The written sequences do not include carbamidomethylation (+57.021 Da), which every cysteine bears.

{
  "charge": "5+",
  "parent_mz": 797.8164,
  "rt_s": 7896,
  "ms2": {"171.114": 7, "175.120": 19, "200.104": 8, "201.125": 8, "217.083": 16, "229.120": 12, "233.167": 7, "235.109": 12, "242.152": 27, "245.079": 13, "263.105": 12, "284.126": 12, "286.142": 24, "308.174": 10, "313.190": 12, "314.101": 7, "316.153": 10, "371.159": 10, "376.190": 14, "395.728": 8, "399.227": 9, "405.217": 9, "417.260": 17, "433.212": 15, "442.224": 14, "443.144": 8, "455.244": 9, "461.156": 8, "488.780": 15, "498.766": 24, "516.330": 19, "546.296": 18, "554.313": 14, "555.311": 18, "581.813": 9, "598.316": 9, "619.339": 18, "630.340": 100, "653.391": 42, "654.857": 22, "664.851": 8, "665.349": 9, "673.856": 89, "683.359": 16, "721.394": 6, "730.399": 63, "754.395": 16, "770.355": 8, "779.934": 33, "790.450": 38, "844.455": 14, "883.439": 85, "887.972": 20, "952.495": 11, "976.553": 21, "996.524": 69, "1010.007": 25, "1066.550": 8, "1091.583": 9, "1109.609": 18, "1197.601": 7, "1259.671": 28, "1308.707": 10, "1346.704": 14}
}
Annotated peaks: 175.12 y1, 417.26 y3, 516.33 y4, 653.39 y5, 790.45 y6, 395.73 y6^2+, 976.55 y8, 488.78 y8^2+, 1091.58 y9, 546.30 y9^2+, 581.81 y10^2+, 1259.67 y11, 630.34 y11^2+, 1346.70 y12, 673.86 y12^2+, 730.40 y13^2+, 779.93 y14^2+, 844.46 y15^2+, 887.97 y16^2+, 952.50 y17^2+, 1010.01 y18^2+, 1066.55 y19^2+, 1197.60 y21^2+, 171.11 b2, 308.17 b3, 455.24 b4, 554.31 b5, 683.36 b6, 754.40 b7, 883.44 b8, 442.22 b8^2+, 996.52 b9, 498.77 b9^2+, 1109.61 b10, 555.31 b10^2+, 619.34 b11^2+, 1308.71 b12, 654.86 b12^2+, 664.85 y12-H2O^2+, 721.39 y13-H2O^2+, 665.35 b6-H2O, 200.10 int(QA), 201.13 int(LS), 217.08 int(ES), 229.12 int(VE), 235.11 int(DF-CO), 242.15 int(LQ), 245.08 int(DE), 263.11 int(DF), 284.13 int(PAD), 286.14 int(GID), 313.19 int(LQA), 316.15 int(SEV), 371.16 int(SPAD), 376.19 int(FVE), 399.23 int(IGID), 433.21 int(GIDF), 461.16 int(DESE)
Top hit: IGHFVEAEILQAIGIDFIDESEVLSPADSVHHVNKR
P(correct): 99%
Modified residues: none
Chemical formula: C178H278N48O56
Theoretical neutral mass: 3984.0381 Da
Error: +1.9 ppm
Matched intensity: 96%
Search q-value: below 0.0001
Protein match: Pyridoxal 5'-phosphate synthase subunit PdxS (pdxS, Q8RDP7)
Residues: 72-107
Observed mass: 3984.046 Da

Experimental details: The sample originates from Fusobacterium nucleatum subsp. nucleatum ATCC 23726. Sample details: strain: ATCC 23726; material: cells; genome: NZ_CP028109.1. Cleavage enzyme: trypsin. Fragmentation by HCD; spectra measured on Orbitrap Fusion.